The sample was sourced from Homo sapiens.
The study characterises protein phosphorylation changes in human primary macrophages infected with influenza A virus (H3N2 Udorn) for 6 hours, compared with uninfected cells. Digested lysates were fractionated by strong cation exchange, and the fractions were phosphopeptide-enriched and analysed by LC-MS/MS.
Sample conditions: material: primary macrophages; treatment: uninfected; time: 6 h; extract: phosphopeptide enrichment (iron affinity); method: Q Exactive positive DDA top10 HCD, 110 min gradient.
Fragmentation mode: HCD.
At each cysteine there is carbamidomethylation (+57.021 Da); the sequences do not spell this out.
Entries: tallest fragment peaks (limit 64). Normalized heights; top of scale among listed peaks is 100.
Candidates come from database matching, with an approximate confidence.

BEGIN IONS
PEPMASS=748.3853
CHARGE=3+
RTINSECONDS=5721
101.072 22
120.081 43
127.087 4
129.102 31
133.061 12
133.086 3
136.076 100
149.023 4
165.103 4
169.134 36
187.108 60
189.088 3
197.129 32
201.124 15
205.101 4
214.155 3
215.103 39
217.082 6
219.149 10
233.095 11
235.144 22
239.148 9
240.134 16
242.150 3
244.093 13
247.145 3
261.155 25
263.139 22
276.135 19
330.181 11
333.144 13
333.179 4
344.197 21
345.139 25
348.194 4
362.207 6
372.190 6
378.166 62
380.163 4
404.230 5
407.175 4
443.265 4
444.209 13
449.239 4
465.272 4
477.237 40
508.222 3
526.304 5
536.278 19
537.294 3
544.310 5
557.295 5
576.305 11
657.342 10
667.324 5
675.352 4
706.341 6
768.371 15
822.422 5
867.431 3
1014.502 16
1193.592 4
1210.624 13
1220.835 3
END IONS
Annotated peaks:
ion	m/z
y1 +N	133.061
y2 +K	261.155
y4 +FQ	536.278
y5 +M	667.324
y6 +T	768.371
y7 +V	867.431
y8 +F	1014.502
y9 2+ +V	557.295
y10 +P	1210.624
b2 +DV	215.103
b3 +Y	378.166
b4 +V	477.237
b5 +V	576.305
y3-NH3	372.190
y10-NH3	1193.592
a2	187.108
a4	449.239
int PV-CO	169.134
int TD-CO	189.088
int PV	197.129
int VT	201.124
int TM-CO	205.101
int QI-CO	214.155
int TD	217.082
int VF-CO	219.149
int TM	233.095
int VY-CO	235.144
int QI	242.150
int DQ	244.093
int VF	247.145
int VY	263.139
int FQ	276.135
int FVT-H2O	330.181
int PVF	344.197
int TDQ	345.139
int FVT	348.194
int VYV	362.207
int TMF	380.163
int FQK	404.230
int MFQ	407.175
int PVFV	443.265
int VTDQ	444.209
int TMFQ	508.222
int PVFVT	544.310
int PVFVTM	675.352
imm(Q)	101.072
imm(F)	120.081
imm(Y)	136.076
Leading candidate: DVYVVTDQIPVFVTMFQKN, very high, 99%
Molecular formula: C104H159N23O30S
Precursor mass error: -0.1 ppm
Explained intensity: 87%
Species: Homo sapiens